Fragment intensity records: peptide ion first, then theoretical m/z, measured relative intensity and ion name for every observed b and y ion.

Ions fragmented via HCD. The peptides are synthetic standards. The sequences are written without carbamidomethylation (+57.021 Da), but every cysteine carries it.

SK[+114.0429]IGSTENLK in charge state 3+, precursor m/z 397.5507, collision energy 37
productMz = 147.113 | ab = 100 | ion = y1
productMz = 260.197 | ab = 51 | ion = y2
productMz = 330.177 | ab = 52 | ion = b2
productMz = 374.240 | ab = 70 | ion = y3
productMz = 443.261 | ab = 21 | ion = b3
productMz = 503.282 | ab = 48 | ion = y4
productMz = 604.330 | ab = 55 | ion = y5
productMz = 691.362 | ab = 36 | ion = y6
productMz = 748.384 | ab = 63 | ion = y7

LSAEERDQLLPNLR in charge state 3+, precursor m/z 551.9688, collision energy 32
productMz = 175.119 | ab = 4 | ion = y1
productMz = 201.123 | ab = 11 | ion = b2
productMz = 250.153 | ab = 5 | ion = y4^2
productMz = 402.246 | ab = 1 | ion = y3
productMz = 465.220 | ab = 3 | ion = b8^2
productMz = 499.299 | ab = 37 | ion = y4
productMz = 521.762 | ab = 1 | ion = b9^2
productMz = 562.830 | ab = 5 | ion = y9^2
productMz = 612.383 | ab = 6 | ion = y5
productMz = 627.352 | ab = 18 | ion = y10^2
productMz = 691.873 | ab = 16 | ion = y11^2
productMz = 725.467 | ab = 2 | ion = y6
productMz = 727.392 | ab = 78 | ion = y12^2
productMz = 770.908 | ab = 100 | ion = y13^2
productMz = 853.525 | ab = 2 | ion = y7
productMz = 929.432 | ab = 6 | ion = b8
productMz = 1042.516 | ab = 6 | ion = b9

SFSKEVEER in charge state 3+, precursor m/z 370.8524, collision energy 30
productMz = 175.119 | ab = 17 | ion = y1
productMz = 235.108 | ab = 6 | ion = b2
productMz = 304.162 | ab = 28 | ion = y2
productMz = 395.209 | ab = 16 | ion = y6^2
productMz = 433.204 | ab = 28 | ion = y3
productMz = 438.725 | ab = 23 | ion = y7^2
productMz = 512.259 | ab = 5 | ion = y8^2
productMz = 532.273 | ab = 44 | ion = y4
productMz = 579.277 | ab = 5 | ion = b5
productMz = 661.315 | ab = 100 | ion = y5
productMz = 789.410 | ab = 7 | ion = y6
productMz = 876.442 | ab = 6 | ion = y7

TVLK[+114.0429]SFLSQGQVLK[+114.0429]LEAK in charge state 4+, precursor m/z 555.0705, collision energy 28
productMz = 147.113 | ab = 21 | ion = y1
productMz = 201.123 | ab = 100 | ion = b2
productMz = 218.150 | ab = 33 | ion = y2
productMz = 314.207 | ab = 7 | ion = b3
productMz = 347.193 | ab = 13 | ion = y3
productMz = 351.711 | ab = 4 | ion = y5^2
productMz = 395.727 | ab = 4 | ion = b6^2
productMz = 408.253 | ab = 14 | ion = y6^2
productMz = 457.787 | ab = 6 | ion = y7^2
productMz = 460.277 | ab = 36 | ion = y4
productMz = 476.612 | ab = 5 | ion = y12^3
productMz = 550.327 | ab = 23 | ion = y9^2
productMz = 588.325 | ab = 5 | ion = b10^2
productMz = 614.356 | ab = 13 | ion = y10^2
productMz = 635.358 | ab = 19 | ion = y15^3
productMz = 652.354 | ab = 8 | ion = b11^2
productMz = 657.872 | ab = 66 | ion = y11^2
productMz = 667.377 | ab = 19 | ion = b16^3
productMz = 673.053 | ab = 63 | ion = y16^3
productMz = 701.888 | ab = 7 | ion = b12^2
productMz = 702.414 | ab = 72 | ion = y5
productMz = 706.076 | ab = 5 | ion = y17^3
productMz = 714.414 | ab = 29 | ion = y12^2
productMz = 790.446 | ab = 23 | ion = b6
productMz = 815.499 | ab = 73 | ion = y6
productMz = 831.465 | ab = 20 | ion = y14^2
productMz = 903.530 | ab = 6 | ion = b7
productMz = 914.567 | ab = 41 | ion = y7
productMz = 1042.625 | ab = 8 | ion = y8
productMz = 1099.647 | ab = 32 | ion = y9

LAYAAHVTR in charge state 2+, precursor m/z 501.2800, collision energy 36
productMz = 175.119 | ab = 20 | ion = y1
productMz = 185.128 | ab = 29 | ion = b2
productMz = 256.651 | ab = 31 | ion = y4^2
productMz = 276.167 | ab = 14 | ion = y2
productMz = 292.169 | ab = 23 | ion = y5^2
productMz = 327.688 | ab = 25 | ion = y6^2
productMz = 348.192 | ab = 12 | ion = b3
productMz = 375.235 | ab = 29 | ion = y3
productMz = 409.219 | ab = 28 | ion = y7^2
productMz = 419.229 | ab = 2 | ion = b4
productMz = 444.738 | ab = 12 | ion = y8^2
productMz = 512.294 | ab = 52 | ion = y4
productMz = 583.331 | ab = 75 | ion = y5
productMz = 654.368 | ab = 100 | ion = y6
productMz = 817.432 | ab = 80 | ion = y7
productMz = 888.469 | ab = 38 | ion = y8

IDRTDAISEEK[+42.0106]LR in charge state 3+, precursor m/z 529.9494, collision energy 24
productMz = 175.119 | ab = 8 | ion = y1
productMz = 288.203 | ab = 11 | ion = y2
productMz = 294.179 | ab = 4 | ion = y4^2
productMz = 336.669 | ab = 8 | ion = b6^2
productMz = 358.701 | ab = 3 | ion = y5^2
productMz = 393.211 | ab = 11 | ion = b7^2
productMz = 402.217 | ab = 35 | ion = y6^2
productMz = 436.727 | ab = 10 | ion = b8^2
productMz = 458.309 | ab = 21 | ion = y3
productMz = 458.759 | ab = 4 | ion = y7^2
productMz = 501.249 | ab = 3 | ion = b9^2
productMz = 587.351 | ab = 51 | ion = y4
productMz = 601.294 | ab = 6 | ion = b5
productMz = 650.823 | ab = 2 | ion = b11^2
productMz = 672.331 | ab = 97 | ion = b6
productMz = 680.365 | ab = 1 | ion = y11^2
productMz = 716.394 | ab = 35 | ion = y5
productMz = 737.878 | ab = 5 | ion = y12^2
productMz = 785.415 | ab = 67 | ion = b7
productMz = 803.426 | ab = 100 | ion = y6
productMz = 872.447 | ab = 11 | ion = b8
productMz = 916.510 | ab = 2 | ion = y7
productMz = 1001.490 | ab = 4 | ion = b9
productMz = 1130.532 | ab = 1 | ion = b10

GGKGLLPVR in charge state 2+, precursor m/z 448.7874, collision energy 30
productMz = 115.050 | ab = 7 | ion = b2
productMz = 175.119 | ab = 16 | ion = y1
productMz = 243.145 | ab = 7 | ion = b3
productMz = 299.208 | ab = 2 | ion = y5^2
productMz = 300.167 | ab = 13 | ion = b4
productMz = 371.240 | ab = 55 | ion = y3
productMz = 391.766 | ab = 8 | ion = y7^2
productMz = 413.251 | ab = 11 | ion = b5
productMz = 420.277 | ab = 9 | ion = y8^2
productMz = 484.324 | ab = 41 | ion = y4
productMz = 526.335 | ab = 6 | ion = b6
productMz = 597.408 | ab = 100 | ion = y5
productMz = 782.525 | ab = 3 | ion = y7

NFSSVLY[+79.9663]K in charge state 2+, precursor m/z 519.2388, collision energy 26
productMz = 147.113 | ab = 4 | ion = y1
productMz = 262.119 | ab = 31 | ion = b2
productMz = 349.151 | ab = 6 | ion = b3
productMz = 390.142 | ab = 13 | ion = y2
productMz = 462.217 | ab = 4 | ion = y7^2
productMz = 503.227 | ab = 20 | ion = y3
productMz = 602.295 | ab = 11 | ion = y4
productMz = 689.327 | ab = 32 | ion = y5
productMz = 776.359 | ab = 100 | ion = y6
productMz = 923.427 | ab = 3 | ion = y7

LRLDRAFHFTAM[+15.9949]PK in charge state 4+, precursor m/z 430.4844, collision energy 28
productMz = 147.113 | ab = 2 | ion = y1
productMz = 244.166 | ab = 13 | ion = y2
productMz = 327.706 | ab = 2 | ion = b5^2
productMz = 337.195 | ab = 10 | ion = b8^3
productMz = 355.681 | ab = 6 | ion = y6^2
productMz = 363.224 | ab = 1 | ion = b6^2
productMz = 386.217 | ab = 3 | ion = b9^3
productMz = 391.201 | ab = 2 | ion = y3
productMz = 407.878 | ab = 3 | ion = y10^3
productMz = 419.900 | ab = 11 | ion = b10^3
productMz = 436.759 | ab = 14 | ion = b7^2
productMz = 443.579 | ab = 6 | ion = b11^3
productMz = 462.238 | ab = 16 | ion = y4
productMz = 492.591 | ab = 3 | ion = b12^3
productMz = 498.303 | ab = 4 | ion = b4
productMz = 505.288 | ab = 100 | ion = b8^2
productMz = 563.286 | ab = 24 | ion = y5
productMz = 578.822 | ab = 5 | ion = b9^2
productMz = 629.346 | ab = 2 | ion = b10^2
productMz = 664.865 | ab = 7 | ion = b11^2
productMz = 710.354 | ab = 5 | ion = y6
productMz = 738.382 | ab = 3 | ion = b12^2

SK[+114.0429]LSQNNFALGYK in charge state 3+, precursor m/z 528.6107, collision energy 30
productMz = 147.113 | ab = 28 | ion = y1
productMz = 240.644 | ab = 2 | ion = y4^2
productMz = 265.650 | ab = 2 | ion = b4^2
productMz = 310.176 | ab = 19 | ion = y2
productMz = 330.177 | ab = 28 | ion = b2
productMz = 349.697 | ab = 2 | ion = y6^2
productMz = 367.198 | ab = 62 | ion = y3
productMz = 386.701 | ab = 3 | ion = b6^2
productMz = 443.261 | ab = 29 | ion = b3
productMz = 443.723 | ab = 8 | ion = b7^2
productMz = 480.282 | ab = 64 | ion = y4
productMz = 517.257 | ab = 7 | ion = b8^2
productMz = 530.293 | ab = 20 | ion = b4
productMz = 551.319 | ab = 100 | ion = y5
productMz = 571.285 | ab = 2 | ion = y10^2
productMz = 627.828 | ab = 2 | ion = y11^2
productMz = 658.352 | ab = 18 | ion = b5
productMz = 698.387 | ab = 54 | ion = y6
productMz = 772.395 | ab = 15 | ion = b6
productMz = 812.430 | ab = 20 | ion = y7
productMz = 886.438 | ab = 13 | ion = b7
productMz = 926.473 | ab = 15 | ion = y8
productMz = 1054.532 | ab = 2 | ion = y9

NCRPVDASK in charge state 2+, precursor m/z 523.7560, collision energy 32
productMz = 147.113 | ab = 89 | ion = y1
productMz = 234.145 | ab = 89 | ion = y2
productMz = 305.182 | ab = 29 | ion = y3
productMz = 371.669 | ab = 52 | ion = b6^2
productMz = 407.187 | ab = 37 | ion = b7^2
productMz = 450.703 | ab = 8 | ion = b8^2
productMz = 466.735 | ab = 11 | ion = y8^2
productMz = 742.330 | ab = 85 | ion = b6
productMz = 813.367 | ab = 100 | ion = b7
productMz = 900.399 | ab = 97 | ion = b8
productMz = 932.462 | ab = 6 | ion = y8

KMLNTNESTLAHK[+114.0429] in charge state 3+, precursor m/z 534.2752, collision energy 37
productMz = 260.143 | ab = 11 | ion = b2
productMz = 261.156 | ab = 46 | ion = y1
productMz = 373.227 | ab = 27 | ion = b3
productMz = 398.215 | ab = 100 | ion = y2
productMz = 416.205 | ab = 6 | ion = b7^2
productMz = 469.252 | ab = 61 | ion = y3
productMz = 487.270 | ab = 14 | ion = b4
productMz = 582.336 | ab = 41 | ion = y4
productMz = 588.317 | ab = 27 | ion = b5
productMz = 683.383 | ab = 46 | ion = y5
productMz = 702.360 | ab = 28 | ion = b6
productMz = 770.416 | ab = 42 | ion = y6
productMz = 831.403 | ab = 21 | ion = b7
productMz = 899.458 | ab = 13 | ion = y7
productMz = 1013.501 | ab = 6 | ion = y8
productMz = 1019.483 | ab = 6 | ion = b9
productMz = 1114.549 | ab = 4 | ion = y9